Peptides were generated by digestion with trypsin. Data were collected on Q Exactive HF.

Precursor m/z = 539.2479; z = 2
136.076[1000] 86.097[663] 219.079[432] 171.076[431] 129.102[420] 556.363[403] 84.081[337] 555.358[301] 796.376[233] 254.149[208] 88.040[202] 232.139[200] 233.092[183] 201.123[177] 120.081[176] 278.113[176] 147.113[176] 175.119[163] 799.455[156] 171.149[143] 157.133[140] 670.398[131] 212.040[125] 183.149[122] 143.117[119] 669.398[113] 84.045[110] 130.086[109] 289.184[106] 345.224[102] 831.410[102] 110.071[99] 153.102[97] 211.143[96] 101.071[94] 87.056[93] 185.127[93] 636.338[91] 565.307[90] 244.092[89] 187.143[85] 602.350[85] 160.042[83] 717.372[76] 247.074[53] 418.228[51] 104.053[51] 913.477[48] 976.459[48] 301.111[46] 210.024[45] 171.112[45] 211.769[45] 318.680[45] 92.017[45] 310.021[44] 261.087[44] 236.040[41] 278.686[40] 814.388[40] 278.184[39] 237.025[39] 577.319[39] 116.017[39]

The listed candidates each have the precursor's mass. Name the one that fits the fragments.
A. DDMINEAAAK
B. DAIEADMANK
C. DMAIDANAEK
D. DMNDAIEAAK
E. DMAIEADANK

Choice D (DMNDAIEAAK). Count the b and y ions that match: 2 for A, 1 for B, 3 for C, 7 for D and 3 for E.

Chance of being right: 99%
Interpreted peaks:
ion	m/z
y1+	147.113
y3+	289.184
y4+	418.228
y6+	602.350
y7+	717.372
y8+	831.410
b2+	247.074
y1-H2O+	129.102
y1-NH3+	130.086
y2-NH3+	201.123
y8-NH3+	814.388
a1+	88.040
a2+	219.079
int NDA	301.111
Imm-E-H2O	84.045
Imm-K-NH3	84.081
Imm-L/I	86.097
Imm-N	87.056
Imm-M	104.053